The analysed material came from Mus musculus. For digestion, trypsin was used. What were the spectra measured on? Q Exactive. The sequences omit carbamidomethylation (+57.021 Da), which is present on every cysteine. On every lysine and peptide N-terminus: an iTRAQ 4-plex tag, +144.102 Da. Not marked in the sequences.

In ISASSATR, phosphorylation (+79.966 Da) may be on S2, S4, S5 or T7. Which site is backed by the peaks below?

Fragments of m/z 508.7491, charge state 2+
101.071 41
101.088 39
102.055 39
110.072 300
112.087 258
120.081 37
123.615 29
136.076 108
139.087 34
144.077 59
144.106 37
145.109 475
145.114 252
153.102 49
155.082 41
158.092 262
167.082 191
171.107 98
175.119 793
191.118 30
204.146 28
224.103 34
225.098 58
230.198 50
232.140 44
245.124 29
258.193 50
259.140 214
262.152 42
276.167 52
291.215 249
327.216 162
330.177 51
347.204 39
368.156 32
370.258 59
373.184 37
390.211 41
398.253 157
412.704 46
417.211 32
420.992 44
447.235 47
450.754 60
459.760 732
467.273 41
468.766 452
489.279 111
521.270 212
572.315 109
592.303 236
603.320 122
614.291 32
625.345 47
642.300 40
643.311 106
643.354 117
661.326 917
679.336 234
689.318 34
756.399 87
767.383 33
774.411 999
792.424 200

Modification site S2, peptide IS(ph)ASSATR. For y5+ at 521.270 and y6+ at 592.303, S2 gives a match and placement on S4 gives none. Supporting ion data: y5+ at 521.270 and y6+ at 592.303. Fit: S2, not S5. On the basis of y2+ at 276.167, y5+ at 521.270 and y6+ at 592.303, the site that fits is S2, not T7.

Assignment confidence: very strong, 99%
Peak labels: imm. R-NH3 = 112.087; tag ion = 145.109; y1-NH3+ = 158.092; y1+ = 175.119; a1+ = 230.198; b1+ = 258.193; y2-NH3+ = 259.140; y2+ = 276.167; b2-H3PO4+ = 327.216; y3-NH3+ = 330.177; y3+ = 347.204; b3-H3PO4+ = 398.253; y4-NH3+ = 417.211; prec-H3PO4++ = 459.760; y5+ = 521.270; b5-H3PO4+ = 572.315; y6+ = 592.303; b6-H3PO4+ = 643.354; y7-H3PO4+ = 661.326